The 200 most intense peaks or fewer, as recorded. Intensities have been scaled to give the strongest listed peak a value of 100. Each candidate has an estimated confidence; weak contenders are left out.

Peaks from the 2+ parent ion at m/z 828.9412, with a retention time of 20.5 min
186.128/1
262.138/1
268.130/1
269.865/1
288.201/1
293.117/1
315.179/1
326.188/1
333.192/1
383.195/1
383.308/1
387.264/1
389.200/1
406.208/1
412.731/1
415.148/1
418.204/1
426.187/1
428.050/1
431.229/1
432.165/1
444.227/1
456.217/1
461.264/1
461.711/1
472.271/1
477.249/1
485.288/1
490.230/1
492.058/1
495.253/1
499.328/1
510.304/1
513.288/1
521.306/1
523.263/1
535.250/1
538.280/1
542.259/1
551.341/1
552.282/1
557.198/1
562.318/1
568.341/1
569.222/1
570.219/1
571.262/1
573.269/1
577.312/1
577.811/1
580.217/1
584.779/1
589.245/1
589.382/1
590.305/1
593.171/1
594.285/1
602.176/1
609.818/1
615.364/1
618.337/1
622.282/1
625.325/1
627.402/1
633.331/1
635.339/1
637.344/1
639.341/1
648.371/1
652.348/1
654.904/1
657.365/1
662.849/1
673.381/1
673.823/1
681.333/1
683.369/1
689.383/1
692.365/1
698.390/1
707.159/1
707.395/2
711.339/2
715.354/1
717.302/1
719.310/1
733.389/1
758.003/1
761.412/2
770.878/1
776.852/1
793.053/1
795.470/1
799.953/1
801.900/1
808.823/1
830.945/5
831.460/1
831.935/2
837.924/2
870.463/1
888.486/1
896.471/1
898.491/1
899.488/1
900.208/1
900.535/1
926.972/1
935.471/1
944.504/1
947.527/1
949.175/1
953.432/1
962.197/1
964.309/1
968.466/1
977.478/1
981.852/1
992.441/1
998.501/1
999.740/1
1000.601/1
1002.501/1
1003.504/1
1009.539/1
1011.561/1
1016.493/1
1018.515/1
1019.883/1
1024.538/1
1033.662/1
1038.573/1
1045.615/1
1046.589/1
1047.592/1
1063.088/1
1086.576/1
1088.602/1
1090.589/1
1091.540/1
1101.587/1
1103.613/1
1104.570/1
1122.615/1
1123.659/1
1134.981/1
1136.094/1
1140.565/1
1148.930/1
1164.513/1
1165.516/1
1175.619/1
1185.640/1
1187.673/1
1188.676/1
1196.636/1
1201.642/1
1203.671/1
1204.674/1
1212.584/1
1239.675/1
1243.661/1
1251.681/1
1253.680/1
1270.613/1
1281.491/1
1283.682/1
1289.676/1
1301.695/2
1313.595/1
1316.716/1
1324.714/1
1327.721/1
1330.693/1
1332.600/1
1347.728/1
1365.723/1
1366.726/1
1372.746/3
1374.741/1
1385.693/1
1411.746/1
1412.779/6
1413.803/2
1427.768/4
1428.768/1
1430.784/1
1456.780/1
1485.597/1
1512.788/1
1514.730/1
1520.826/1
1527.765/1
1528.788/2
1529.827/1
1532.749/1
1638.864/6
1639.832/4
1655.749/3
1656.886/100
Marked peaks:
y2-H2O	315.179
y2	333.192
b3	406.208
y3-NH3	444.227
b4	535.250
b9-NH3++	590.305
b10++	662.849
y10++	683.369
y5	711.339
b6	761.412
y6	896.471
y7	1009.539
y8	1122.615
b9	1196.636
y9	1251.681
y10	1365.723
y10 iso1	1366.726
y11	1528.788
Best candidate: KYNELLK(+57.02)SYQWK (prob. 40%); else anything else (prob. 60%)

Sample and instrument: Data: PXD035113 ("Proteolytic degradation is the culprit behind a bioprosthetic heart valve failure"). Taxon: Homo sapiens. Proteins were subjected to digestion with trypsin. Instrument | maXis.